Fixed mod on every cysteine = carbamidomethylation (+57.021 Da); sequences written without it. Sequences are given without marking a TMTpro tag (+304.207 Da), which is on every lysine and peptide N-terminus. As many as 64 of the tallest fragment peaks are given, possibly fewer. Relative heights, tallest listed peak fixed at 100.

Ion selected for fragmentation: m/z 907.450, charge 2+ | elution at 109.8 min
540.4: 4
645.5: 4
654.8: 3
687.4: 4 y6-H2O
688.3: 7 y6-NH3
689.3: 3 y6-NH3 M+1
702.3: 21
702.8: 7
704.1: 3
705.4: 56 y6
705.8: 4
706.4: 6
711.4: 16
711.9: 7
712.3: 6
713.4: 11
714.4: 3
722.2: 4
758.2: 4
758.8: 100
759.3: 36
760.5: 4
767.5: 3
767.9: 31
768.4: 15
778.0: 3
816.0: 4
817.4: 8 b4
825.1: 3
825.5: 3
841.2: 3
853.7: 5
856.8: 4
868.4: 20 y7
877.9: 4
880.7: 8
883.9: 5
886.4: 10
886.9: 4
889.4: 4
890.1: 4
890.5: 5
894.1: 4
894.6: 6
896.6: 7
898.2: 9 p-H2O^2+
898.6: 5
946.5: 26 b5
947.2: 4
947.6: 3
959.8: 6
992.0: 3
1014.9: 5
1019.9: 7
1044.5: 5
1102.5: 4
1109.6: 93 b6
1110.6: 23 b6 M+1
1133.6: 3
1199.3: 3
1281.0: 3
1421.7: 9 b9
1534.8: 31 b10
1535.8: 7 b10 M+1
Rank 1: YTTFEYPNTINF, probability 0.85
PTMs: only the fixed ones | Molecular formula: C80[13C]7H121N15[15N]2O25 | Calculated mass: 1812.8895 Da | Share of listed intensity explained: 41% | Bonds covered: 5 of 11 | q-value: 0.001 | Neutral mass: 1812.885 Da | Residues the ladder does not order: Y1-F4, P7-T9, N11-F12

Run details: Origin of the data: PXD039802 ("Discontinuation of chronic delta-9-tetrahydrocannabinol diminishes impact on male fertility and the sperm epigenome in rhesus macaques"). This one is from Macaca mulatta. Experimental condition: run type: fraction series; material: seminal fluid; mixed conditions: pre-THC, moderate THC, heavy THC and post-discontinuation samples plus pooled reference. Proteins were cut into peptides with trypsin. Spectrometer: Orbitrap Fusion. Fragment masses are of low resolution, good to about 0.5 m/z.